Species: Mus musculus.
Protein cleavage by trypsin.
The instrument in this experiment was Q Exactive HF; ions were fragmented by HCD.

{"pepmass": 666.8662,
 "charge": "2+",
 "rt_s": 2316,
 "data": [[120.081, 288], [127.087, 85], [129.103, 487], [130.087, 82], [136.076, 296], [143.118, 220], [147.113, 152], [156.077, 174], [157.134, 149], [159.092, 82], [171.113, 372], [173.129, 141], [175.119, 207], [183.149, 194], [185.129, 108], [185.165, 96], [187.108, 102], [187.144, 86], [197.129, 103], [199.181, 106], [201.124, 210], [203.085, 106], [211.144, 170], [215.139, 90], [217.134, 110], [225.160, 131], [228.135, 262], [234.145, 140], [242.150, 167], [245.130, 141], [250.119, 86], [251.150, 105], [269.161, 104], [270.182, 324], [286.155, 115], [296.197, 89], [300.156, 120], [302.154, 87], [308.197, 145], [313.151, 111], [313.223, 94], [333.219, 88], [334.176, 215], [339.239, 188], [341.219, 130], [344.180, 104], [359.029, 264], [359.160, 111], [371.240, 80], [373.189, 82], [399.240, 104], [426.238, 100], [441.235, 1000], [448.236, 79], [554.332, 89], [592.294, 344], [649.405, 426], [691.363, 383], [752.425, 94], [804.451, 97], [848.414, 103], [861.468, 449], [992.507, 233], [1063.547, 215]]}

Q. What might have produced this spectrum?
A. IGVAMGIVGSDVSK
Match probability: 99%

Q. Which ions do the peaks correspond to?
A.
129.103	y1-H2O
861.468	y9
691.363	y7
171.113	b2
592.294	y6
270.182	b3
228.135	internal-GVA
992.507	y10
143.118	a2
1063.547	y11
147.113	y1
234.145	y2
341.219	b4
804.451	y8
313.223	a4
302.154	internal-VAM
130.087	y1-NH3
373.189	internal-AMGI

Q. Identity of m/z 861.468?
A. The annotation at m/z 861.468 is y9, which stands for the last 9 residues (GIVGSDVSK), charge 1+.

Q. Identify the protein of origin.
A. Sodium/potassium-transporting ATPase subunit alpha-1 (Atp1a1, Q8VDN2), residues 730 to 743.

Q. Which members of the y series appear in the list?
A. y1, y2, y6, y7, y8, y9, y10 and y11.